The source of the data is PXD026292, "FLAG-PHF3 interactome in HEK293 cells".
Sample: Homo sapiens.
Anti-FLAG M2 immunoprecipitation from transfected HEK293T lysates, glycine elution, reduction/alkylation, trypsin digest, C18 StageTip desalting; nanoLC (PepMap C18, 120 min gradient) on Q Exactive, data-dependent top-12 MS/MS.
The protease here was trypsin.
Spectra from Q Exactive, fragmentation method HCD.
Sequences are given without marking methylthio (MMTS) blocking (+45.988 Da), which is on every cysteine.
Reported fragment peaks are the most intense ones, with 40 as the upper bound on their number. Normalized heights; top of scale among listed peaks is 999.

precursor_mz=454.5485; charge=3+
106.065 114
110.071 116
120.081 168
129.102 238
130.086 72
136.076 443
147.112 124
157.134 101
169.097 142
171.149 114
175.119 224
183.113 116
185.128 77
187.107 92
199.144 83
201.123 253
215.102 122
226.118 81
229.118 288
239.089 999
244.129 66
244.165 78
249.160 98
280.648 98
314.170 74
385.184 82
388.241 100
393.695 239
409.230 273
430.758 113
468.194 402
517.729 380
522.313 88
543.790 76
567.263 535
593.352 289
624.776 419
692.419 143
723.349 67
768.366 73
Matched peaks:
m/z 567.263: y10++
m/z 624.776: y11++
m/z 468.194: y8++
m/z 517.729: y9++
m/z 229.118: b2
m/z 201.123: a2
m/z 393.695: y7++
m/z 175.119: y1
m/z 215.102: DV internal
m/z 171.149: VV-CO internal
m/z 388.241: y3
m/z 280.648: y5++
m/z 187.107: DV-CO internal
m/z 199.144: VV internal
m/z 385.184: y7-NH3++
m/z 314.170: DVV internal
Possible identities:
1. IDVVCPEGDGRR (99%)
Elemental formula: C54H92N18O19S2
Precursor error: +0.7 ppm
Backbone bonds with an ion: 8 of 11
Species: Achromobacter lyticus
Cleavage: one end was not made by the enzyme